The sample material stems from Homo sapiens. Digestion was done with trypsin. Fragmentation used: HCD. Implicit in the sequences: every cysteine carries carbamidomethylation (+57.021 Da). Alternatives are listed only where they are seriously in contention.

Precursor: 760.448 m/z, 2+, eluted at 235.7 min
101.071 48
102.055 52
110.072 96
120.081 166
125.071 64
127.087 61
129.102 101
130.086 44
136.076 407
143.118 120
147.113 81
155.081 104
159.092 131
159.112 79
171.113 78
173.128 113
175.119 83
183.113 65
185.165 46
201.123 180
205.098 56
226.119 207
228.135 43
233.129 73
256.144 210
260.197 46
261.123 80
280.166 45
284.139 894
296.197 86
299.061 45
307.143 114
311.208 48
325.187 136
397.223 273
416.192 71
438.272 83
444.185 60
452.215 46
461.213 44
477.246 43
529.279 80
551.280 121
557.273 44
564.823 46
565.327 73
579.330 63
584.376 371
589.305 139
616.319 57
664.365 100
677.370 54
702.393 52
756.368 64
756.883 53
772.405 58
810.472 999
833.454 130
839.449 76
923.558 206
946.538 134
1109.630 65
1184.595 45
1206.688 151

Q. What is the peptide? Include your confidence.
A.
1. ISIPWIPEPQVIK, 99%

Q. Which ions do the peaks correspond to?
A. Imm-Q = 101.071 | Imm-E = 102.055 | y1-H2O = 129.102 | y1-NH3 = 130.086 | y1 = 147.113 | Imm-W = 159.092 | a2 = 173.128 | b2-H2O = 183.113 | b2 = 201.123 | y2 = 260.197 | b3-H2O = 296.197 | PQV internal = 325.187 | y7-NH3++ = 397.223 | PQVI internal = 438.272 | PEPQ internal = 452.215 | PEPQV internal = 551.280 | b5-H2O = 579.330 | y5 = 584.376 | PEPQVI internal = 664.365 | y7 = 810.472 | y8 = 923.558 | y9 = 1109.630 | y10 = 1206.688

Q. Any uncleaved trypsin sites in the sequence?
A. None were missed.

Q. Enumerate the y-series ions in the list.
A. y1, y2, y5, y7, y8, y9 and y10.

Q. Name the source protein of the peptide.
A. Cilia- and flagella-associated protein 47 (CFAP47, Q6ZTR5), residues 2255 to 2267.